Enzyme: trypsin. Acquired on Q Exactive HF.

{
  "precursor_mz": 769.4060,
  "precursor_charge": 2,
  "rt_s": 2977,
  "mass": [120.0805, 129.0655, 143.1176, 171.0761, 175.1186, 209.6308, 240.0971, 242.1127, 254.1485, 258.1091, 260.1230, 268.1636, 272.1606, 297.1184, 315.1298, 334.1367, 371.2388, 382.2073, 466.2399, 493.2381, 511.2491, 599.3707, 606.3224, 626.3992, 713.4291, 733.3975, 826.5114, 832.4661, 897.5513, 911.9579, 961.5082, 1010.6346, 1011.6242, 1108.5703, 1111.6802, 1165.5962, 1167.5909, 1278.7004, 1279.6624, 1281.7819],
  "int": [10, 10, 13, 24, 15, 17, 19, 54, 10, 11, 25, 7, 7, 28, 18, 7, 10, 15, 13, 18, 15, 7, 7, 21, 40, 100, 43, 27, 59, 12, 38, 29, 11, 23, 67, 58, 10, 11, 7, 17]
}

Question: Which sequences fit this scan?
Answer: TSALGFEVPGIYAGR - 99%

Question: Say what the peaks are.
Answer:
y7+ 733.3975
y11+ 1165.5962
b3-H2O+ 242.1127
y9+ 961.5082
y8+ 832.4661
b3+ 260.1230
b2-H2O+ 171.0761
y10+ 1108.5703
y1+ 175.1186
y4+ 466.2399
immonium F 120.0805
internal VPG 254.1485
internal AG 129.0655
internal GFE 334.1367
internal PGI 268.1636
internal SAL 272.1606
Likely co-fragmented peptide: EQGITLALSPVALAR/2 at m/z 769.95, with b2+ 258.1091, b3+ 315.1298, y6+ 626.3992, y7+ 713.4291, y8+ 826.5114, y9+ 897.5513, y10+ 1010.6346, y11+ 1111.6802, y13+ 1281.7819